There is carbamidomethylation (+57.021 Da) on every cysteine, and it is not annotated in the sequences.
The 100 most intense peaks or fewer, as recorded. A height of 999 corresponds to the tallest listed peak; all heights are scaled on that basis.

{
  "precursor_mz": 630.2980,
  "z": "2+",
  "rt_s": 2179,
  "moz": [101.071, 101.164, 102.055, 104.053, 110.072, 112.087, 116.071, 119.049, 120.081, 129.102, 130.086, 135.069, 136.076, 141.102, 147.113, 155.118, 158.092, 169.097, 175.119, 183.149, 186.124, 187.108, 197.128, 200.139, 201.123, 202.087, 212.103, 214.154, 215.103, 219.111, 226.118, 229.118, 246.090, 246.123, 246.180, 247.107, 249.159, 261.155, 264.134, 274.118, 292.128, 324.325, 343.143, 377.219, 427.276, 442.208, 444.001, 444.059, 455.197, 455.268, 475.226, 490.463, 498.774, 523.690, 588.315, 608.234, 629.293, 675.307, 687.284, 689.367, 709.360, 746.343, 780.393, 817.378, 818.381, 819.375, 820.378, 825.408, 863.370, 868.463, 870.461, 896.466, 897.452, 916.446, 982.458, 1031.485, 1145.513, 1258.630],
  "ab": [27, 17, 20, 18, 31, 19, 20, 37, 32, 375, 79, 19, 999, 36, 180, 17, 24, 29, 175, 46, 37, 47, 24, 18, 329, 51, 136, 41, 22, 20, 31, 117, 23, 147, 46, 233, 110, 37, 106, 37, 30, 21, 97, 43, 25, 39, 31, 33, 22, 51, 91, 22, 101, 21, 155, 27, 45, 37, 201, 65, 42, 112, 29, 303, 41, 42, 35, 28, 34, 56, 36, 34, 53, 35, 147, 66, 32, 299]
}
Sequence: DIDVAAAEGNER
ID confidence: 0.99
Mods: none
Monoisotopic mass: 1258.5790 Da
Precursor mass error: +2.0 ppm
Bonds covered: 7 of 11
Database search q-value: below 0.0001
Source protein: Acetate kinase (ackA, A0A0B7H073)
Residues: 285-296
Residues whose order the peaks leave open: D1-I2, A7-E8, G9-E11
Peaks accounted for: 102.055 -> immonium E | 112.087 -> immonium R-NH3 | 158.092 -> y1-NH3 | 175.119 -> y1 | 201.123 -> a2 | 229.118 -> b2 | 475.226 -> y4 | 675.307 -> y6 | 746.343 -> y7 | 817.378 -> y8 | 818.381 -> y8 M+1 | 916.446 -> y9 | 1031.485 -> y10

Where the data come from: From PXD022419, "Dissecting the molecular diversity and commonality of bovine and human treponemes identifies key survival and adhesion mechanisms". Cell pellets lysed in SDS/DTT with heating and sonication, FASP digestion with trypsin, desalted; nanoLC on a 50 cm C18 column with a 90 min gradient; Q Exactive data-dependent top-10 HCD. Recorded for this sample: material: cell pellet. Digestion of the proteins employed trypsin. These spectra were measured on Q Exactive.